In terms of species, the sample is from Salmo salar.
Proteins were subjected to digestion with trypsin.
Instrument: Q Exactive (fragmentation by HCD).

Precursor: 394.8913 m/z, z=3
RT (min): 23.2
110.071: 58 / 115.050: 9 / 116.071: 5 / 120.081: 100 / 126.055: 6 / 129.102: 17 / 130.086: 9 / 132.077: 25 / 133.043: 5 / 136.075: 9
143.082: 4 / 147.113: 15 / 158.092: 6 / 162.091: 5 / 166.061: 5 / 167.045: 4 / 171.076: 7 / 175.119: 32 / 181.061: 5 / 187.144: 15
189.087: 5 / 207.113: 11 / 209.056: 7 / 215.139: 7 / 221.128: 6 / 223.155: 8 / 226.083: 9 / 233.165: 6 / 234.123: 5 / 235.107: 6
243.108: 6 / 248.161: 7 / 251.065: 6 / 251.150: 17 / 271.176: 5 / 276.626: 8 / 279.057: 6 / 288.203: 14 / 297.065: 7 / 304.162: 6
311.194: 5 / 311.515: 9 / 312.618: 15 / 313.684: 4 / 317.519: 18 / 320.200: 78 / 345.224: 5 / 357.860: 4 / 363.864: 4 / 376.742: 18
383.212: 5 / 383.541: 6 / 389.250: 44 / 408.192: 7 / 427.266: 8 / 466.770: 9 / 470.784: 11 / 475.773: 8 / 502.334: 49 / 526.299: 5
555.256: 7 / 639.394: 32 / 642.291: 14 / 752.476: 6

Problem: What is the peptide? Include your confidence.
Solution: NQSTIHLTLR 99%

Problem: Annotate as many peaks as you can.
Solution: [(320.200, "y5^2"), (110.071, "imm. H"), (502.334, "y4"), (389.250, "y3"), (639.394, "y5"), (175.119, "y1"), (376.742, "y6^2"), (251.150, "int(IH)"), (187.144, "int(TI-28)"), (288.203, "y2"), (470.784, "y8^2"), (226.083, "b2-17"), (223.155, "int(IH-28)"), (427.266, "y7^2"), (215.139, "int(TI)"), (171.076, "int(ST-18)"), (752.476, "y6"), (243.108, "b2"), (158.092, "y1-17"), (526.299, "y9-17^2"), (189.087, "int(ST)"), (271.176, "y2-17"), (311.194, "y5-18^2")]

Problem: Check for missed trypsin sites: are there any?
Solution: It has none.

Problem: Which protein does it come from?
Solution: Polyubiquitin-like (UBIL, B5XFU9), residues 143 to 152.